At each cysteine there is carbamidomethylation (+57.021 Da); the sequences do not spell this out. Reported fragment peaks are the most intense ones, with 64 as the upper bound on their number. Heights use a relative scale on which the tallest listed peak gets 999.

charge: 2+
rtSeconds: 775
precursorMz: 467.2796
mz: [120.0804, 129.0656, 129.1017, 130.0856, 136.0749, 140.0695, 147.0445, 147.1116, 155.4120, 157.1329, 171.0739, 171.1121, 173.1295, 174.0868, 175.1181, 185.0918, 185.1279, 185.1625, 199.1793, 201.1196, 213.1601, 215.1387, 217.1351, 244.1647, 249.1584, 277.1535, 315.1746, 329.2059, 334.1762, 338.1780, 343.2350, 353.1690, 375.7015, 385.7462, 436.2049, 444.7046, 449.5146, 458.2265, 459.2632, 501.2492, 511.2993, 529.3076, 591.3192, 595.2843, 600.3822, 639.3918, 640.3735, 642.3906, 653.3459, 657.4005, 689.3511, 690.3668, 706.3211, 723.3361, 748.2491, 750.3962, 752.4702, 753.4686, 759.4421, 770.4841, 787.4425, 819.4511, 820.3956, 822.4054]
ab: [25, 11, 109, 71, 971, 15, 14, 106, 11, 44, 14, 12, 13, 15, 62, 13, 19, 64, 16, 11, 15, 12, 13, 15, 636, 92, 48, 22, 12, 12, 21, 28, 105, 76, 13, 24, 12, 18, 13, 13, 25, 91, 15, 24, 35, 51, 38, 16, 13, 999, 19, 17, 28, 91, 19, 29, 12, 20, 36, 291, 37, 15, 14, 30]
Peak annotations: y_1-H2O (129.1017), y_1-NH3 (130.0856), Y immonium (136.0749), y_1 (147.1116), internal-LG (171.1121), a_2 (249.1584), b_2 (277.1535), internal-GTR (315.1746), y_6^2+ (329.2059), b_3 (334.1762), y_3 (343.2350), y_7^2+ (385.7462), b_5 (591.3192), y_5 (600.3822), y_6-H2O (639.3918), y_6-NH3 (640.3735), y_6 (657.4005), y_7-H2O (752.4702), y_7-NH3 (753.4686), y_7 (770.4841), b_7 (787.4425)
Match: YLGTRPVK
Match confidence: 0.99
Modifications: none; Molecular formula: C43H72N12O11; Calculated mass: 932.5444 Da; Matched intensity: 77%; Backbone bonds with an ion: 5 of 7; From protein: Splicing factor 3B subunit 3 (teg-4, O44985); Position in protein: 686-693; Taxon: Caenorhabditis elegans; Neutral mass: 932.545 Da; Order not fixed by the main ion series: T4-R5, P6-V7

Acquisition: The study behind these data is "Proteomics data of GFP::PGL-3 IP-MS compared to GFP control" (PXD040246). organism=Caenorhabditis elegans. Conditions of this sample: material: embryos; treatment: heat stress (26 °C); extract: GFP-Trap immunoprecipitation. Protein digestion was performed with trypsin. Tandem mass spectra were obtained on Orbitrap Exploris 480 by means of HCD fragmentation.